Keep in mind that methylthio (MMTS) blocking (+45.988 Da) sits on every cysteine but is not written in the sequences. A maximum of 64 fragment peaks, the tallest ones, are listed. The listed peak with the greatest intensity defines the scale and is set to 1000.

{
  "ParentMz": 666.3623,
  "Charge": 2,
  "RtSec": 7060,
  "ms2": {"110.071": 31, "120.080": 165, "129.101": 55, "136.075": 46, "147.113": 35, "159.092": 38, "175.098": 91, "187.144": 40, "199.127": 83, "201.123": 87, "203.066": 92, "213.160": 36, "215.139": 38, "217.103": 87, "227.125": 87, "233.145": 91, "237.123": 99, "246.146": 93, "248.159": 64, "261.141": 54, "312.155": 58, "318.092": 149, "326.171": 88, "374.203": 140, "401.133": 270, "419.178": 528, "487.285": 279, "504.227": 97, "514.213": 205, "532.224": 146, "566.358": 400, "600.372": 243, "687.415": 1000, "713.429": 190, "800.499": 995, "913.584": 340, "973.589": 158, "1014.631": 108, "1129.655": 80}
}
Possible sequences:
- SDDTLLSLLQAR: very high, 99%
Mods: none
Chemical formula: C56H98N16O21
Monoisotopic mass: 1330.7092 Da
Precursor mass error: +0.6 ppm
Matched intensity: 53%
Cleavages seen: 5 of 11
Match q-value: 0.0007
Precursor neutral mass: 1330.710 Da
Matched peaks: {"internal TL-28": 187.144, "internal LS": 201.123, "b2": 203.066, "internal TL": 215.139, "b3": 318.092, "b4-18": 401.133, "a5": 504.227, "b5-18": 514.213, "b5": 532.224, "y6": 687.415, "y7": 800.499, "y8": 913.584, "y9": 1014.631, "y10": 1129.655}

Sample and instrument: In terms of species, the sample is from Paramecium triaurelia. Digested with trypsin. The peptides were measured on LTQ Orbitrap Elite.